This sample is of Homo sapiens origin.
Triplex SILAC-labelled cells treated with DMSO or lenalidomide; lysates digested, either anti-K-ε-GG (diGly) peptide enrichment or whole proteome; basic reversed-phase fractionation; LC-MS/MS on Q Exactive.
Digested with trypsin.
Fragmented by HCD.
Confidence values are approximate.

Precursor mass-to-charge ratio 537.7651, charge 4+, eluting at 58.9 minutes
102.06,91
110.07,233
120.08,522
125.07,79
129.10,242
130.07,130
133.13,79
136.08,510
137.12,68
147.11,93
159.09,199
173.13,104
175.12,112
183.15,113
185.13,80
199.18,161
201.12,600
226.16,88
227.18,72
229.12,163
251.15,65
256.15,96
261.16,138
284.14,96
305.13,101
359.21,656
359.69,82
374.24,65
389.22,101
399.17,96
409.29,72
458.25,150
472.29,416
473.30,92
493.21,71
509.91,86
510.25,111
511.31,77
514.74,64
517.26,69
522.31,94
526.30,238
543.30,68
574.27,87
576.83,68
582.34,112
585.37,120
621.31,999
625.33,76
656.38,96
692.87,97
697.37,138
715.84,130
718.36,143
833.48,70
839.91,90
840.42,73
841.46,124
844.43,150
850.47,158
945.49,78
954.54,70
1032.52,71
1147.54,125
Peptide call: KPTMYPPWDSTFDAHINK
Est. probability: 99%
Mods: none
Molecular formula: C99H142N24O28S
Cleavages seen: 14 of 17
Protein: Protein kinase C theta type (PRKCQ, Q04759)
Species: Homo sapiens
Neutral mass: 2147.031 Da
Annotated peaks:
102.06,91 <n/a>
110.07,233 <imm H>
120.08,522 <imm F>
125.07,79 <n/a>
129.10,242 <y1-H2O>
130.07,130 <n/a>
133.13,79 <n/a>
136.08,510 <imm Y>
137.12,68 <n/a>
147.11,93 <y1>
159.09,199 <imm W>
173.13,104 <n/a>
175.12,112 <n/a>
183.15,113 <n/a>
185.13,80 <n/a>
199.18,161 <n/a>
201.12,600 <n/a>
226.16,88 <b2>
227.18,72 <n/a>
229.12,163 <n/a>
251.15,65 <internal-HI>
256.15,96 <internal-PW-CO>
261.16,138 <y2>
284.14,96 <internal-PW>
305.13,101 <n/a>
359.21,656 <n/a>
359.69,82 <b6++>
374.24,65 <y3>
389.22,101 <n/a>
399.17,96 <internal-PWD>
409.29,72 <n/a>
458.25,150 <b4>
472.29,416 <n/a>
473.30,92 <n/a>
493.21,71 <n/a>
509.91,86 <y13+++>
510.25,111 <y13+++ isotope>
511.31,77 <y4>
514.74,64 <n/a>
517.26,69 <n/a>
522.31,94 <n/a>
526.30,238 <n/a>
543.30,68 <n/a>
574.27,87 <y10++>
576.83,68 <n/a>
582.34,112 <y5>
585.37,120 <n/a>
621.31,999 <b5>
625.33,76 <n/a>
656.38,96 <n/a>
692.87,97 <n/a>
697.37,138 <y6>
715.84,130 <y12++>
718.36,143 <b6>
833.48,70 <n/a>
839.91,90 <n/a>
840.42,73 <n/a>
841.46,124 <n/a>
844.43,150 <y7>
850.47,158 <n/a>
945.49,78 <y8>
954.54,70 <n/a>
1032.52,71 <y9>
1147.54,125 <y10>